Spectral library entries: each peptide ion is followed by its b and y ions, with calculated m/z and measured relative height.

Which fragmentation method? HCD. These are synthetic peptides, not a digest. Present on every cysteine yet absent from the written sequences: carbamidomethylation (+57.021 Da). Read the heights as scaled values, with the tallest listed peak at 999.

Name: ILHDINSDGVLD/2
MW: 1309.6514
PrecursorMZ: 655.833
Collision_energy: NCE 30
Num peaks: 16
134.045 30 y1+
227.175 10 b2+
247.129 999 y2+
353.698 10 b6++
364.234 90 b3+
454.727 50 b8++
479.261 150 b4+
483.238 150 b9++
532.772 30 b10++
592.345 190 b5+
706.388 140 b6+
793.420 70 b7+
908.447 120 b8+
965.469 899 b9+
1064.537 929 b10+
1177.621 10 b11+

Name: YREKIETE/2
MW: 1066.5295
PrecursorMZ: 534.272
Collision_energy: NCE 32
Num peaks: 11
148.060 428 y1+
249.108 928 y2+
320.172 107 b2+
345.700 71 b5++
410.222 321 b6++
449.214 107 b3+
460.745 500 b7++
577.309 428 b4+
690.393 500 b5+
819.436 999 b6+
920.484 36 b7+

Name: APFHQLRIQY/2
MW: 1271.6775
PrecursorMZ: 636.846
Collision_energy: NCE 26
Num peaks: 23
169.097 210 b2+
182.081 70 y1+
310.140 80 y2+
316.166 90 b3+
423.224 40 y3+
425.738 60 b7++
453.224 200 b4+
479.267 769 y7++
482.280 90 b8++
546.309 839 b9++
552.801 490 y8++
579.325 220 y4+
581.283 180 b5+
601.327 999 y9++
692.409 400 y5+
694.367 100 b6+
820.468 729 y6+
850.468 100 b7+
957.526 549 y7+
963.552 100 b8+
1091.611 20 b9+
1104.595 430 y8+
1201.648 20 y9+

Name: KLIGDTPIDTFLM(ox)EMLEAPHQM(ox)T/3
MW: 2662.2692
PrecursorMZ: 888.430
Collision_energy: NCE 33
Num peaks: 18
120.066 260 y1+
355.270 200 b3+
395.159 150 y3+
527.319 180 b5+
527.793 290 b10++
532.218 400 y4+
601.327 220 b11++
628.366 410 b6+
629.271 999 y5+
657.869 230 b12++
700.308 500 y6+
829.351 290 y7+
838.503 220 b8+
942.435 260 y8+
953.530 250 b9+
1054.578 440 b10+
1201.646 410 b11+
1314.730 210 b12+

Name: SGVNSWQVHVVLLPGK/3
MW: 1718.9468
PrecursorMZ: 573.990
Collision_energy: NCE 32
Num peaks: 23
145.061 110 b2+
147.113 80 y1+
204.134 110 y2+
244.129 140 b3+
301.187 999 y3+
358.172 30 b4+
414.271 110 y4+
431.779 60 y8++
445.204 20 b5+
481.313 30 y9++
527.355 50 y5+
545.343 50 y10++
626.424 90 y6+
638.382 160 y11++
681.898 210 y12++
725.492 70 y7+
738.920 320 y13++
788.454 30 y14++
816.965 10 y15++
862.551 160 y8+
961.619 80 y9+
1089.678 60 y10+
1275.757 20 y11+

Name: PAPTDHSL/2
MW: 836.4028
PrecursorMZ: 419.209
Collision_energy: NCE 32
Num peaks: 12
110.071 420 immonium H
132.102 160 y1+
169.097 839 b2+
219.134 140 y2+
310.145 120 b6++
335.164 420 y6++
356.193 420 y3+
471.220 150 y4+
482.225 120 b5+
572.267 290 y5+
669.320 999 y6+
740.357 260 y7+

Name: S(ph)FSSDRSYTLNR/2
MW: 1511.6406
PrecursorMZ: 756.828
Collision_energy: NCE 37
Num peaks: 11
175.119 569 y1+
289.162 110 y2+
402.246 100 y3+
455.249 749 y7++
503.294 180 y4+
512.762 80 y8++
556.278 90 y9++
599.794 140 y10++
666.357 210 y5+
673.328 999 y11++
753.389 500 y6+